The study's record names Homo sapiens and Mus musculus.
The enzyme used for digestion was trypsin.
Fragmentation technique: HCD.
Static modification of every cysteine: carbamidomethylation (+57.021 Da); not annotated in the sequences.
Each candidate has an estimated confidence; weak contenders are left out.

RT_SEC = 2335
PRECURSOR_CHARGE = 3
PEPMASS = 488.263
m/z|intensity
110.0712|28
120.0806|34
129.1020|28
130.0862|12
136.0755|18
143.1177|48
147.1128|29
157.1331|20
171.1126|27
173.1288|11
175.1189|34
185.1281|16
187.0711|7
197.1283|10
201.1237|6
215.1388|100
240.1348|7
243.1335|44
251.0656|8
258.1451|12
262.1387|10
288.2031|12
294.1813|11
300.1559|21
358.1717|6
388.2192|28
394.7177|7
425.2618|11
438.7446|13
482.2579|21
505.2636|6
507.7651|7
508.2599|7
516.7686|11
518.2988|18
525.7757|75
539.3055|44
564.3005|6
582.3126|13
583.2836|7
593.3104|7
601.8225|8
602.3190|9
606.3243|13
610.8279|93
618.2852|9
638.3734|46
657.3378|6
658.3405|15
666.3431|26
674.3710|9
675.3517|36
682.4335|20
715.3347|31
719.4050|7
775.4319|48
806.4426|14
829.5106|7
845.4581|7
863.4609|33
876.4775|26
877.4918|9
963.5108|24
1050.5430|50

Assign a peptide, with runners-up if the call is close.
LEGISSTHVNHLR (firm)

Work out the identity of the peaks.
[(110.0712, "immonium H"), (143.1177, "GI-CO internal"), (171.1126, "GI internal"), (173.1288, "IS-CO internal"), (175.1189, "y1"), (187.0711, "EG internal"), (201.1237, "IS internal"), (215.1388, "a2"), (240.1348, "GIS-H2O internal"), (243.1335, "b2"), (258.1451, "GIS internal"), (288.2031, "y2"), (300.1559, "b3"), (388.2192, "y6²⁺"), (425.2618, "y3"), (438.7446, "y7²⁺"), (482.2579, "y8²⁺"), (516.7686, "y9-H2O²⁺"), (525.7757, "y9²⁺"), (539.3055, "y4"), (582.3126, "y10²⁺"), (601.8225, "y11-H2O²⁺"), (602.3190, "y11-NH3²⁺"), (610.8279, "y11²⁺"), (638.3734, "y5"), (666.3431, "y12-H2O²⁺"), (675.3517, "y12²⁺"), (775.4319, "y6"), (876.4775, "y7"), (963.5108, "y8"), (1050.5430, "y9")]

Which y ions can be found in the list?
y1, y2, y3, y4, y5, y6, y7, y8, y9, y10, y11 and y12.

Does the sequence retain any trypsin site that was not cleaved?
None.